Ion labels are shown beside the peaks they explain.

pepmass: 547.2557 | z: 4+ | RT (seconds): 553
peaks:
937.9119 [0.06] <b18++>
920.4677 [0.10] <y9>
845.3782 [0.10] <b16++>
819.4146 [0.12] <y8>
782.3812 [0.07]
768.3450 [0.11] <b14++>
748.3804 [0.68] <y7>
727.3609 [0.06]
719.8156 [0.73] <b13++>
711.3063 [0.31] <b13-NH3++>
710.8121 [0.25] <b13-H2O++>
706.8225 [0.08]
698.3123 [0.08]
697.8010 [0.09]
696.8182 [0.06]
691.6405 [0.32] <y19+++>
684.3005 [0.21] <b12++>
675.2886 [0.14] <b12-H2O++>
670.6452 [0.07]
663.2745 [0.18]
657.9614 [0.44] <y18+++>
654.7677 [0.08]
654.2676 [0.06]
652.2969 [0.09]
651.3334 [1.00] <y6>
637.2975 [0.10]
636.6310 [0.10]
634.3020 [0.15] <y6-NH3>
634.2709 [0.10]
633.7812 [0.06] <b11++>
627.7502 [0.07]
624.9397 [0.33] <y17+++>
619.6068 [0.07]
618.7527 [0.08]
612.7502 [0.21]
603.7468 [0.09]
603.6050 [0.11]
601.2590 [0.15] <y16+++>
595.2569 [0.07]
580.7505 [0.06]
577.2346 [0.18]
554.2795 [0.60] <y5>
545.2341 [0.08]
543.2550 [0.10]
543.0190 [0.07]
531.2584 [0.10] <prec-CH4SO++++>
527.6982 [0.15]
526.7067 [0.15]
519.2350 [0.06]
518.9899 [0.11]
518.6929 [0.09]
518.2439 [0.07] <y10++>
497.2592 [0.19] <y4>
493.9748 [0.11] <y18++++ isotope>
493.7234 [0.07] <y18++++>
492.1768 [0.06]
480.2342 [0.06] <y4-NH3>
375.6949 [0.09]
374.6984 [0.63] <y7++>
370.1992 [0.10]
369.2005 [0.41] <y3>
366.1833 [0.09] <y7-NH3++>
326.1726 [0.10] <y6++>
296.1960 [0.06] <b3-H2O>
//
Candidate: LTVASHEEM(+15.99)HN(+0.98)TAPPGQGHR (75%); LTVASH(+15.99)EEMHN(+0.98)TAPPGQGHR (10%); something else (15%)
Too few site-determining ions to place the modification firmly.
Species: Bos taurus
Neutral mass: 2184.994 Da

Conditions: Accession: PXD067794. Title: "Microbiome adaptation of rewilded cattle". Origin (species): Bos taurus. Protein cleavage by trypsin. Instrument | timsTOF Pro.